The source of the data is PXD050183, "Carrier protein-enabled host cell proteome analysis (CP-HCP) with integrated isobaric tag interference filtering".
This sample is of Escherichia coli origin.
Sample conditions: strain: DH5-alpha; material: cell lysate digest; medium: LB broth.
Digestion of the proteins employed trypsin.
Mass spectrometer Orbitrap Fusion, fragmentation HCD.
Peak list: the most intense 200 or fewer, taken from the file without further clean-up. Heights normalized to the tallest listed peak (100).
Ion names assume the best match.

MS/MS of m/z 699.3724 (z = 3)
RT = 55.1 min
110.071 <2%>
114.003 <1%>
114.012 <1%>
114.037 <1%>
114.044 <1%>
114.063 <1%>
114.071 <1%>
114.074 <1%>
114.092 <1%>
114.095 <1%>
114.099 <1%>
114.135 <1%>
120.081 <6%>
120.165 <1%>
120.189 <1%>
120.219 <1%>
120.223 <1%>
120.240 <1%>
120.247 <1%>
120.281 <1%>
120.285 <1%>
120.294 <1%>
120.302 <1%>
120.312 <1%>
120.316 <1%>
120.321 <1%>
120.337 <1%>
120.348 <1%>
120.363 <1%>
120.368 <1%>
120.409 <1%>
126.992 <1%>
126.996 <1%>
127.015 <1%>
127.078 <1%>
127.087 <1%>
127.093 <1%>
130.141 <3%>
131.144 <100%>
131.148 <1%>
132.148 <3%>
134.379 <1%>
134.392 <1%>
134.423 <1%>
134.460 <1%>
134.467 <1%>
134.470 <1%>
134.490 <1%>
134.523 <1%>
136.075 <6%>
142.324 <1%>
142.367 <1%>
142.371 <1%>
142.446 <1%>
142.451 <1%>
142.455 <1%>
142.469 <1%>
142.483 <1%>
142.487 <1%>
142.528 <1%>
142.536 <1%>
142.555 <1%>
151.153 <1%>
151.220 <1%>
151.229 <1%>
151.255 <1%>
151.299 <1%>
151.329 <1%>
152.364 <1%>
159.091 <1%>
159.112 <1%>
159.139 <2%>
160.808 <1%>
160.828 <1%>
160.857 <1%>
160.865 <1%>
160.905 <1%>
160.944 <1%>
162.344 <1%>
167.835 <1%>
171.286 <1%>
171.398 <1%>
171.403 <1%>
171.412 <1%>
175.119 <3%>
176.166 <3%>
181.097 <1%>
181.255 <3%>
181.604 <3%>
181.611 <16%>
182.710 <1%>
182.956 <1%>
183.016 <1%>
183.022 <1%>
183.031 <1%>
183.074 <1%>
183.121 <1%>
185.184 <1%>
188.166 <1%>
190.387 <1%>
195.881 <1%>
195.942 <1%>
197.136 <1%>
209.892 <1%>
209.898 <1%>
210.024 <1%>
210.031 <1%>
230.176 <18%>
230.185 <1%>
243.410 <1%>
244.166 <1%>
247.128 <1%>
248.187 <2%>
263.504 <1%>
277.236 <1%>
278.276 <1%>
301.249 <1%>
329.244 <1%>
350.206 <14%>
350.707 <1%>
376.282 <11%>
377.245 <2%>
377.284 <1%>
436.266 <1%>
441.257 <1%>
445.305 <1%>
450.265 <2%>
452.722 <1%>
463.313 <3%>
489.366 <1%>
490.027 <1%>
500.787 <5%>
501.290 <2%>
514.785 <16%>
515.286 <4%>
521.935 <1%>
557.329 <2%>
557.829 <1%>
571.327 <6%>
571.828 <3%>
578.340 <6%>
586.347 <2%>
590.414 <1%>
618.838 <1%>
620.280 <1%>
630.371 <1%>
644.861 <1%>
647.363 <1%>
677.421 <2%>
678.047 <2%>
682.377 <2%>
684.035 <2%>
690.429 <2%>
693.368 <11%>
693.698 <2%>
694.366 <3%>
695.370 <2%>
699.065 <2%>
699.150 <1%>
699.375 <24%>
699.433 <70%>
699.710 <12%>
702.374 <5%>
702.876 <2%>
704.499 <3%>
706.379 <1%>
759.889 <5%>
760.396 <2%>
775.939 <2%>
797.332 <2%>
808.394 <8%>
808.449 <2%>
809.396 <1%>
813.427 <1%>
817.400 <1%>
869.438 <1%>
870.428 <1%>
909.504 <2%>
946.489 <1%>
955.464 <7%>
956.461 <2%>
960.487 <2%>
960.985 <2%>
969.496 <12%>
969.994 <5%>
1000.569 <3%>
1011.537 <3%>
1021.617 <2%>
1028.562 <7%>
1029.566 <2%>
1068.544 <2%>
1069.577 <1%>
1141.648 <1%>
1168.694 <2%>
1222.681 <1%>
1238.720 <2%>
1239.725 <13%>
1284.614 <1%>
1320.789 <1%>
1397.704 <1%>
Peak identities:
120.08: imm F
130.14: reporter ion
131.14: reporter ion
131.15: reporter ion
132.15: reporter ion M+1
244.17: b2++
350.21: b4++
350.71: b4++ M+1
376.28: y1+
377.28: y1+ M+1
441.26: b6-H2O++
445.31: y2-H2O+
450.27: b6++
463.31: y2+
514.79: b7++
515.29: b7++ M+1
571.33: b8++
571.83: b8++ M+1
578.34: y3+
644.86: b9++
682.38: b4-NH3+
693.37: y4+
694.37: y4+ M+1
695.37: y4+ M+2
699.38: parent+++
699.71: parent+++ M+1
702.37: b10++
702.88: b10++ M+1
759.89: b11++
760.40: b11++ M+1
808.39: y5+
809.40: y5+ M+1
817.40: b12++
955.46: y6+
956.46: y6+ M+1
1000.57: a7+
1011.54: b7-NH3+
1028.56: b7+
1029.57: b7+ M+1
1068.54: y7+
1141.65: b8+
1284.61: y9+
1397.70: y10+
Interpretation: [TMT6plex]-TRPDLSEIFDDS[Formyl]SK[TMT6plex] (confidence 90%)
Modifications: a TMT 6/10/11-plex tag on the N-terminus, formylation on S12 and a TMT 6/10/11-plex tag on K14 | Theoretical neutral mass: 2095.0839 Da | Error: +5.5 ppm | Intensity explained: 48% | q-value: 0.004 | From protein: Phosphate acetyltransferase (pta, P0A9M8) | Residues: 185-198